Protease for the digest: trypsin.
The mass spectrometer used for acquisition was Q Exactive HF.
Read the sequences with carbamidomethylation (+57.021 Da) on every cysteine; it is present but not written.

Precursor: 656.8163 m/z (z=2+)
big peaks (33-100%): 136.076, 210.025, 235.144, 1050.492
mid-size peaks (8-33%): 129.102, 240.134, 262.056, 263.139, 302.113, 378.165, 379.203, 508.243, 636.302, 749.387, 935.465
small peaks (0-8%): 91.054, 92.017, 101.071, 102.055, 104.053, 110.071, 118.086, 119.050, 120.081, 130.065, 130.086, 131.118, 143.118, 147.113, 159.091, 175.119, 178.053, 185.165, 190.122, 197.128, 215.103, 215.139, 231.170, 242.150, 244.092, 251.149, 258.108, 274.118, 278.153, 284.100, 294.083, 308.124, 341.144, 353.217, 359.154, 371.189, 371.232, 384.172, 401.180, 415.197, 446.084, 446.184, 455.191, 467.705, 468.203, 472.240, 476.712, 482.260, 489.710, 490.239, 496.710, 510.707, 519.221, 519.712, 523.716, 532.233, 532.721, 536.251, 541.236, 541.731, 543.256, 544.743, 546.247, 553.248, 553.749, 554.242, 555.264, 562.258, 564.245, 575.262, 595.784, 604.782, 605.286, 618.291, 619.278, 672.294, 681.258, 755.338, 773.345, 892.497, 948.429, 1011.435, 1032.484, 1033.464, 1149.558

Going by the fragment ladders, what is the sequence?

The neutral mass of the precursor (m/z 656.8163, 2+) is 1311.618 Da.

y ions in order from the C-terminus, measured from water plus a proton (19.018):
y1 147.113: +128.095 = K
y2 278.153: +131.040 = M
y3 379.203: +101.050 = T
y4 508.243: +129.040 = E
y5 636.302: +128.059 = Q
y6 749.387: +113.085 = L/I
y7 935.465: +186.078 = W
y8 1050.492: +115.027 = D
y9 1149.558: +99.066 = V
Delta mass, final y ion to intact peptide (MH+): 163.07 = Y

b series (read from the N-terminus; start 1.007, a proton):
b2 263.139: +262.132 = a gap that may be V + Y (this step gives no order)
b3 378.165: +115.026 = D
b4 564.245: +186.080 = W

The peptide matched here is YVDWIQETMK; its mass is calculated as 1311.617 Da. The ladders do not distinguish L from I.

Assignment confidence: 99%
Ion assignments:
ion	m/z
y1 +K	147.11
y2 +M	278.15
y3 +T	379.20
y4 +E	508.24
y5 +Q	636.30
y6 +I	749.39
y7 +W	935.47
y8 +D	1050.49
y9 +V	1149.56
b2 +YV	263.14
b3 +D	378.17
b4 +W	564.25
y1-H2O	129.10
y1-NH3	130.09
y5-H2O	618.29
y5-NH3	619.28
y8-H2O	1032.48
y8-NH3	1033.46
a2	235.14
a4	536.25
int(VD)	215.10
int(IQ)	242.15
int(QE)	258.11
int(DW-CO)	274.12
int(DW)	302.11
int(QET-H2O)	341.14
int(QET)	359.15
int(IQE)	371.19
int(VDW)	401.18
int(DWI)	415.20
int(IQET)	472.24
int(DWIQ)	543.26
immonium Q	101.07
immonium E	102.06
immonium M	104.05
immonium Y	136.08
immonium W	159.09